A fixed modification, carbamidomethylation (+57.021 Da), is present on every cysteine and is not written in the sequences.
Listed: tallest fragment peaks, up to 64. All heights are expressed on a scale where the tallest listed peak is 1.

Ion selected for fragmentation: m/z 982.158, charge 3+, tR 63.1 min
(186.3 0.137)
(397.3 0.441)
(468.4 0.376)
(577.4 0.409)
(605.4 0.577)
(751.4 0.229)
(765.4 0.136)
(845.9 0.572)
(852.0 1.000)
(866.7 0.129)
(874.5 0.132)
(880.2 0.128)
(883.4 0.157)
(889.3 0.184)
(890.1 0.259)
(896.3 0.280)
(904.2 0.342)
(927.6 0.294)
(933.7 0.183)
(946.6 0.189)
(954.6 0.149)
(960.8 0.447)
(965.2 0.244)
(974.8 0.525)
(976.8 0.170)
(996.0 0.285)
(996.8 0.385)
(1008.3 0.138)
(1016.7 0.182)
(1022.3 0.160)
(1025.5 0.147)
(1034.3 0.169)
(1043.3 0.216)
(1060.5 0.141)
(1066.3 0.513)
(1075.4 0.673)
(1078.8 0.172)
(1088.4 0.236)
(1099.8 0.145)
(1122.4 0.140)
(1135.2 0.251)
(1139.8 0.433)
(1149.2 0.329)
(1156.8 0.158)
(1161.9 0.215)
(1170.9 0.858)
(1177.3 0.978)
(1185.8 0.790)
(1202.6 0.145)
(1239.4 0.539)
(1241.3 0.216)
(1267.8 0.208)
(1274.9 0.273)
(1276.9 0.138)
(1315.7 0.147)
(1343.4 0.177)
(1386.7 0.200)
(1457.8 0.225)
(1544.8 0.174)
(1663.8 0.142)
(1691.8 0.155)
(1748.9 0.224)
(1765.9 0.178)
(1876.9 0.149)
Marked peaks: y8 883.4, y9 +A 954.6, y10 +A 1025.5, y19²⁺ 1022.3, y21²⁺ +TV 1122.4, y22²⁺ +P 1170.9, y23²⁺ +H 1239.4, y24²⁺ +A 1274.9, y25²⁺ +H 1343.4, y25³⁺ 896.3, b3 +VCH 397.3, b4 +A 468.4, b5 +H 605.4, b16²⁺ 904.2, b17²⁺ +L 960.8, b18²⁺ +A 996.0, b20²⁺ +AS 1075.4, b22²⁺ +FG 1177.3, b23²⁺ +K 1241.3, b24²⁺ +A 1276.9, b25³⁺ +I 889.3, b26³⁺ +N 927.6, y8-NH3 866.7, y22-H2O²⁺ 1161.9, b20-H2O²⁺ 1066.3, b21-H2O²⁺ 1139.8, b24-H2O²⁺ 1267.8, a5 577.4, a8 874.5
Proposed sequence: VCHAHPTVSEAFREANLAASFGKAINF - 99%
PTMs: only the fixed ones | Calculated mass: 2943.4450 Da | Bond coverage: 16 of 26 | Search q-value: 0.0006 | Protein's organism: Pogona vitticeps

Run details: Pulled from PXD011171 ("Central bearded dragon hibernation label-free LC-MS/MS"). Organism(s): Pogona vitticeps. Digestion enzyme: trypsin. Spectra were acquired on Orbitrap Fusion Lumos. Fragment m/z values are accurate only to about 0.5.